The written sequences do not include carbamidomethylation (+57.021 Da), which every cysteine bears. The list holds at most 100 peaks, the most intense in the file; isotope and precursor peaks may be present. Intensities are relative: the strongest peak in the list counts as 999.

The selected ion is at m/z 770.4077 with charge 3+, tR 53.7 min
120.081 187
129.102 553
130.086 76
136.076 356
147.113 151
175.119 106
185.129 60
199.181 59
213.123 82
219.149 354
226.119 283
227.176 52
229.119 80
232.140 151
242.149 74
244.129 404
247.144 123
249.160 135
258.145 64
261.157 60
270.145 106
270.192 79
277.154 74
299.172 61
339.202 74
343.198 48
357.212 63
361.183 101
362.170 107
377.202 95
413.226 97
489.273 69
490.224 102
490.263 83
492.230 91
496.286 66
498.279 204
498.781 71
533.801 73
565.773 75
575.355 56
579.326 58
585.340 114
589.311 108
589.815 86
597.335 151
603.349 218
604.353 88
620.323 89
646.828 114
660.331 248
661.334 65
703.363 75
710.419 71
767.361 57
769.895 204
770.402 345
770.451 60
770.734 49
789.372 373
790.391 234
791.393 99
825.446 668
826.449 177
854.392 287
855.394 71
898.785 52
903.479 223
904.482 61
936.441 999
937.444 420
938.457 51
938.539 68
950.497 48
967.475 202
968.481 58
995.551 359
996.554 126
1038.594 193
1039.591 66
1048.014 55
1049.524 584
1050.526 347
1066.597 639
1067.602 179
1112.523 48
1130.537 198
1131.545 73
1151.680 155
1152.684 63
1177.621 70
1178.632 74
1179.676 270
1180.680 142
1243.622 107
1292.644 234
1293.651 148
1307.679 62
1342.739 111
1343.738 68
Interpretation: RLPETIDLGALYLSM[+15.9949]KDTEK (99%)
Modified residues: oxidation on M15; Elemental formula: C101H169N25O34S; Mass error: +1.2 ppm; Intensity explained: 52%; Backbone bonds with an ion: 16 of 19; From protein: Pleckstrin (PLEK, P08567); Location: 119-138; Order taken from the database: R1-L2, P3-E4, T18-E19
Labelled peaks: 129.10 = y1-H2O+, 130.09 = y1-NH3+, 136.08 = Imm-Y, 147.11 = y1+, 175.12 = b3-H2O++, 242.15 = internal LGA, 258.15 = y2-H2O+, 270.19 = b2+, 299.17 = b5++, 377.20 = y3+, 413.23 = b7++, 489.27 = b9-H2O++, 492.23 = y4+, 496.29 = b4+, 498.28 = b9++, 498.78 = b9++ 13C, 533.80 = b10++, 565.77 = y9++, 579.33 = b5-H2O+, 597.34 = b5+, 620.32 = y5+, 703.36 = y6-CH4SO+, 710.42 = b6+, 767.36 = y6+, 770.40 = precursor+++, 770.73 = precursor+++ 13C, 790.39 = y7-CH4SO+, 791.39 = y7-CH4SO+ 13C, 825.45 = b7+, 826.45 = b7+ 13C, 854.39 = y7+, 855.39 = y7+ 13C, 903.48 = y8-CH4SO+, 904.48 = y8-CH4SO+ 13C, 938.54 = b8+, 967.48 = y8+, 968.48 = y8+ 13C, 995.55 = b9+, 996.55 = b9+ 13C, 1038.59 = a10+, 1039.59 = a10+ 13C, 1066.60 = b10+, 1067.60 = b10+ 13C, 1112.52 = y9-H2O+, 1130.54 = y9+, 1131.55 = y9+ 13C, 1151.68 = a11+, 1152.68 = a11+ 13C, 1179.68 = b11+, 1180.68 = b11+ 13C, 1243.62 = y10+, 1307.68 = y12-CH4SO+, 1342.74 = b12+, 1343.74 = b12+ 13C

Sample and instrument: This sample is of Homo sapiens origin. Sample conditions: clinical group: histologically normal; time: adult; material: natural killer cells; extract: basic reversed-phase peptide fractionation; method: basic reversed-phase fractionation, LTQ Orbitrap Elite; fraction: 25. Which fragmentation method? HCD.